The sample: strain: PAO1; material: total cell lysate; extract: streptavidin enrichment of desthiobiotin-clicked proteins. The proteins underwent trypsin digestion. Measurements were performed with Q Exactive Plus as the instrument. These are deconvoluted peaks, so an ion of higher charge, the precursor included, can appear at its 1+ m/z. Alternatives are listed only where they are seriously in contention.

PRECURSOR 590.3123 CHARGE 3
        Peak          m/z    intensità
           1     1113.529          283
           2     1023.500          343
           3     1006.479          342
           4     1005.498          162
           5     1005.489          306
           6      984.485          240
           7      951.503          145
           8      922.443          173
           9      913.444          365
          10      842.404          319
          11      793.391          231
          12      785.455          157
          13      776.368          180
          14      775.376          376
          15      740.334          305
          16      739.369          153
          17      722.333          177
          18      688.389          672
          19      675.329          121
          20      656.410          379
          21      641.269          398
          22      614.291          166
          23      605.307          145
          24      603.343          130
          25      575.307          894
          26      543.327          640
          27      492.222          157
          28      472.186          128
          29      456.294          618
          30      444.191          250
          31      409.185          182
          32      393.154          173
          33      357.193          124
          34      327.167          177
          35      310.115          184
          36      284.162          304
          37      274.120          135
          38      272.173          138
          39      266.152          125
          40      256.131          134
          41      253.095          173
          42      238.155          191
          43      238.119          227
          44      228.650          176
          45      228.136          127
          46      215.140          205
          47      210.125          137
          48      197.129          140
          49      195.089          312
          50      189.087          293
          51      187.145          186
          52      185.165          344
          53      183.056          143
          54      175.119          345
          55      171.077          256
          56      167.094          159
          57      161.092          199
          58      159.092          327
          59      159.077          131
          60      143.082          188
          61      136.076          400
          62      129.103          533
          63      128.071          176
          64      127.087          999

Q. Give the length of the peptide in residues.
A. Number of residues: 16.

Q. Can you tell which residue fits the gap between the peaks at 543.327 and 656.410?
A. The observed gap, 113.083, agrees with the residue mass of leucine or isoleucine (L/I), 113.084.

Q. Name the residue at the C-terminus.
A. R (arginine).

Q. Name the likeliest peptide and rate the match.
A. {"ALYHEVEAAELSPALR": "confident"}

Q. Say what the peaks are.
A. 136.076 (immonium Y), 175.119 (y1+), 228.650 (y4++), 238.119 (int(SPA-H2O)), 256.131 (int(SPA)), 456.294 (y4+), 543.327 (y5+), 614.291 (b5+), 656.410 (y6+), 785.455 (y7+), 842.404 (b7+), 913.444 (b8+), 984.485 (b9+), 1113.529 (b10+)

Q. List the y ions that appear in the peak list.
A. y1, y4, y5, y6 and y7.

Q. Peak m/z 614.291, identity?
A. At m/z 614.291 the ion is b5+, which denotes the first 5 residues (ALYHE), charge 1+.